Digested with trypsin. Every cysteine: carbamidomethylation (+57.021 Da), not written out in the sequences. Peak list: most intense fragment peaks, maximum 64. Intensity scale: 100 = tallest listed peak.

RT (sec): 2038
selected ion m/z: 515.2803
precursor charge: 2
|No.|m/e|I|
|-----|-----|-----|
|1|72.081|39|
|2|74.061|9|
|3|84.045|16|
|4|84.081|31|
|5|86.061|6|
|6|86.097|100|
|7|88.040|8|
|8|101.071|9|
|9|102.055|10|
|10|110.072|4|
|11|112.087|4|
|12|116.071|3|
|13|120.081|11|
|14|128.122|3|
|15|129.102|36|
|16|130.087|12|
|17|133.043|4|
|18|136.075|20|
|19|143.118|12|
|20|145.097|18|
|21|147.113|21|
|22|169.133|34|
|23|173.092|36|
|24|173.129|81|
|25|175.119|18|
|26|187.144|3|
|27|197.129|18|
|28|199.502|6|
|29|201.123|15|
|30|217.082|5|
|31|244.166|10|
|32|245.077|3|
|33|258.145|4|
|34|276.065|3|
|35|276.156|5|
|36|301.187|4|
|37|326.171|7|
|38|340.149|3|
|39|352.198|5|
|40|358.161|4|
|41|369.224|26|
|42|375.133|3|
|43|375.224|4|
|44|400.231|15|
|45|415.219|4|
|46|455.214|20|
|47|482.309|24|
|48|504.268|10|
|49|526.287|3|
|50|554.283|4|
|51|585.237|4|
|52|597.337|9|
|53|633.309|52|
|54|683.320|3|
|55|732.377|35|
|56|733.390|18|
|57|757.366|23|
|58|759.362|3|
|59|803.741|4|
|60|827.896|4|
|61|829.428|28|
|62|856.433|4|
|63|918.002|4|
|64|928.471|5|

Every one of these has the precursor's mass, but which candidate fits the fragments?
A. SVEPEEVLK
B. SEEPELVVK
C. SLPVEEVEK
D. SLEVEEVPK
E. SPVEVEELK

C

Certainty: 90%
Labelled peaks:
m/z 147.113: y1
m/z 276.156: y2
m/z 375.224: y3
m/z 504.268: y4
m/z 633.309: y5
m/z 732.377: y6
m/z 829.428: y7
m/z 415.219: y7 2+
m/z 201.123: b2
m/z 526.287: b5
m/z 129.102: y1-H2O
m/z 130.087: y1-NH3
m/z 258.145: y2-H2O
m/z 173.129: a2
m/z 169.133: internal PV-CO
m/z 197.129: internal PV
m/z 326.171: internal PVE
m/z 340.149: internal VEE-H2O
m/z 358.161: internal VEE
m/z 455.214: internal PVEE
m/z 554.283: internal PVEEV
m/z 683.320: internal PVEEVE
m/z 72.081: V immonium
m/z 84.045: E-H2O immonium
m/z 84.081: K-NH3 immonium
m/z 86.097: L/I immonium
m/z 102.055: E immonium